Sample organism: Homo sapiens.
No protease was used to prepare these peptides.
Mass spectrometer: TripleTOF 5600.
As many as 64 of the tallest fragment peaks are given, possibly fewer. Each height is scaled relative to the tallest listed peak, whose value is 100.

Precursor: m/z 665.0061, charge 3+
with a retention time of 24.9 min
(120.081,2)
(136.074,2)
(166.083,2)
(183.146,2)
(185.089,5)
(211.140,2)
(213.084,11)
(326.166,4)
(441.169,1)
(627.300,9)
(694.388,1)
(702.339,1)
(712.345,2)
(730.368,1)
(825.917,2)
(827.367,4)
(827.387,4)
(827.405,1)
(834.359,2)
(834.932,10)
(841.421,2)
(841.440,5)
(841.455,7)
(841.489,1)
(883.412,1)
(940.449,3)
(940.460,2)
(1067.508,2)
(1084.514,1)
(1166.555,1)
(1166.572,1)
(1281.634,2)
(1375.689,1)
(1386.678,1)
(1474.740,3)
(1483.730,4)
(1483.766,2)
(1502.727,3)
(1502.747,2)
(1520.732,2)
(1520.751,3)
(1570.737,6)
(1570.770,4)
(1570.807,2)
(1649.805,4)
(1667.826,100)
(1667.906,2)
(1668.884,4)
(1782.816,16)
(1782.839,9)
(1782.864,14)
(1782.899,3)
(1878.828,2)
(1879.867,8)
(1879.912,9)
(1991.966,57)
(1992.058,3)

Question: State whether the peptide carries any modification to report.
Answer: No, there is none to report.

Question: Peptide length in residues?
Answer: Residue count: 17.

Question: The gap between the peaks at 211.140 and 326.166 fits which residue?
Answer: With a residue mass of 115.027, aspartate (D) matches the gap of 115.026.

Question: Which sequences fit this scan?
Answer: LPDPSGQWRDTRVYGVF [firm, 99%]

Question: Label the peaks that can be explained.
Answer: 120.08 = immonium F | 136.07 = immonium Y | 166.08 = y1 | 183.15 = a2 | 211.14 = b2 | 326.17 = b3 | 627.30 = b11++ | 825.92 = y14-NH3++ | 827.41 = b14-H2O++ | 841.46 = y7 | 883.41 = y15-NH3++ | 940.46 = y16++ | 1281.63 = y10-NH3 | 1483.73 = y12 | 1570.77 = y13 | 1649.81 = y14-H2O | 1667.83 = y14 | 1782.86 = y15 | 1879.91 = y16

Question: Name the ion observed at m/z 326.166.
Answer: m/z 326.166 = b3; the first 3 residues (LPD), charge 1+.

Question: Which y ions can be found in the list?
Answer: y1, y7, y12, y13, y14, y15 and y16.

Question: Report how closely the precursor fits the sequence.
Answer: The theoretical m/z is 665.0024, which gives an error of +5.6 ppm.